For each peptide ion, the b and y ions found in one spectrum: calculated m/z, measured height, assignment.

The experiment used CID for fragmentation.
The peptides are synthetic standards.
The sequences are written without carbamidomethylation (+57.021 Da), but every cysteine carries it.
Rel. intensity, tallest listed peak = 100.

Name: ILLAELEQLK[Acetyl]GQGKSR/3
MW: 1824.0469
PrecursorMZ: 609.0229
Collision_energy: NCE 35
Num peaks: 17
227.175 12 b2
316.677 2 y6^2+
340.259 3 b3
401.730 1 y7^2+
411.297 2 b4
447.267 3 y4
522.301 3 y9^2+
540.339 2 b5
586.823 6 y10^2+
643.365 8 y11^2+
653.423 1 b6
707.886 16 y12^2+
743.405 39 y13^2+
799.947 100 y14^2+
802.453 1 y7
856.489 12 y15^2+
1193.714 1 b10

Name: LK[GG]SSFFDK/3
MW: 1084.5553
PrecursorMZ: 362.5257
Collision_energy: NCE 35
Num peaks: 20
147.113 6 y1
178.618 10 b2^2+
205.108 16 y3^2+
222.134 3 b3^2+
262.140 9 y2
265.650 9 b4^2+
278.642 16 y4^2+
322.158 6 y5^2+
339.184 28 b5^2+
356.229 22 b2
409.208 100 y3
412.719 3 b6^2+
443.261 3 b3
470.232 2 b7^2+
486.743 14 y7^2+
530.293 8 b4
556.277 29 y4
643.309 4 y5
677.362 7 b5
730.341 10 y6

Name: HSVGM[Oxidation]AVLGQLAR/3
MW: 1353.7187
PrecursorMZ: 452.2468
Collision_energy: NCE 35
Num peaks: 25
175.119 4 y1
244.153 2 y4^2+
246.156 14 y2
264.615 3 b5^2+
272.664 4 y5^2+
300.134 17 b6^2+
329.206 27 y6^2+
349.668 100 b7^2+
359.240 9 y3
378.740 5 y7^2+
381.188 1 b4
406.210 78 b8^2+
414.259 2 y8^2+
434.721 25 b9^2+
487.299 14 y4
498.750 6 b10^2+
528.224 5 b5
544.320 97 y5
555.292 23 b11^2+
590.811 16 b12^2+
599.261 35 b6
657.404 95 y6
698.329 41 b7
756.473 2 y7
811.413 4 b8

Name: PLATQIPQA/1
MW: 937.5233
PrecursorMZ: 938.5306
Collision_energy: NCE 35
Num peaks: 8
282.181 1 b3
315.166 4 y3
383.229 3 b4
428.250 2 y4
511.287 17 b5
624.372 100 b6
721.424 1 b7
849.483 4 b8

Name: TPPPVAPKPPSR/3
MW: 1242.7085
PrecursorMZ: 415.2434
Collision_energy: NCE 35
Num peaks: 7
199.108 6 b2
228.632 2 y4^2+
394.737 2 b8^2+
456.257 2 y4
474.785 3 y9^2+
523.311 100 y10^2+
571.838 2 y11^2+

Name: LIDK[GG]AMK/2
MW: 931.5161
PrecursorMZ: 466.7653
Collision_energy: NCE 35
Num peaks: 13
147.113 5 y1
227.175 22 b2
278.153 5 y2
342.202 4 b3
349.190 5 y3
353.681 4 y5^2+
410.223 13 y6^2+
584.340 6 b4
591.328 9 y4
655.377 6 b5
706.355 100 y5
786.418 14 b6
819.439 7 y6

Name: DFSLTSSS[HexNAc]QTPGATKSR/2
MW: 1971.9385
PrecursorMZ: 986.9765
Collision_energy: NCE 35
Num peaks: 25
390.246 7 y3
463.219 3 b4
473.259 2 y9^2+
491.294 12 y4
562.331 4 y5
564.266 9 b5
619.352 5 y6
705.347 5 y12^2+
716.405 100 y7
738.330 4 b7
755.871 8 y13^2+
812.413 5 y14^2+
817.453 35 y8
855.929 16 y15^2+
899.921 5 b16^2+
929.463 67 y16^2+
945.511 14 y9
1235.623 10 y10
1257.548 3 b10
1322.655 9 y11
1409.687 10 y12
1411.622 4 b12
1510.734 6 y13
1711.802 1 b15
1798.834 2 b16